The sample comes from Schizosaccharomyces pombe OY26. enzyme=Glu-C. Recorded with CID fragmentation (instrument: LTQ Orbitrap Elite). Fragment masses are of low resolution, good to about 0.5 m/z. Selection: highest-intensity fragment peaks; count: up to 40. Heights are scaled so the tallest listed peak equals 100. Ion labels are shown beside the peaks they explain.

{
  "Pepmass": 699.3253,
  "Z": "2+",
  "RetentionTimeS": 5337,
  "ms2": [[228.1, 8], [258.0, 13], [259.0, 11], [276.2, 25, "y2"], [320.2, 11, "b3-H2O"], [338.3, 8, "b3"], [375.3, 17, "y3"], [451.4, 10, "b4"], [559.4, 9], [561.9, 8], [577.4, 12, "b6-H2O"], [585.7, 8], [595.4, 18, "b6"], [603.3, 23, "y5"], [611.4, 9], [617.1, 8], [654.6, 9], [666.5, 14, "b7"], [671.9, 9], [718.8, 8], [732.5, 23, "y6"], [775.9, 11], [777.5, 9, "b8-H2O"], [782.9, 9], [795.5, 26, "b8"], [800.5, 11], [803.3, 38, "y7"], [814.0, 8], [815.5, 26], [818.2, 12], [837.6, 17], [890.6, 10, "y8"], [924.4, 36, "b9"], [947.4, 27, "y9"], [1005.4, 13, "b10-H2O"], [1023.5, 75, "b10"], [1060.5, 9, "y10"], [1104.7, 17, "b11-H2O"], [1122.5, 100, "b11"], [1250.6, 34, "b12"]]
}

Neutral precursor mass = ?
1396.636 Da [(m/z − 1.00728) × 2].

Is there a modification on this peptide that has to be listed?
No, none to report.

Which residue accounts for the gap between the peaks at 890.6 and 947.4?
Observed difference: 56.8. Matching residue: glycine (G). Residue mass: 57.0.

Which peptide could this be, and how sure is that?
SSYLGSAEEVVQE (99%)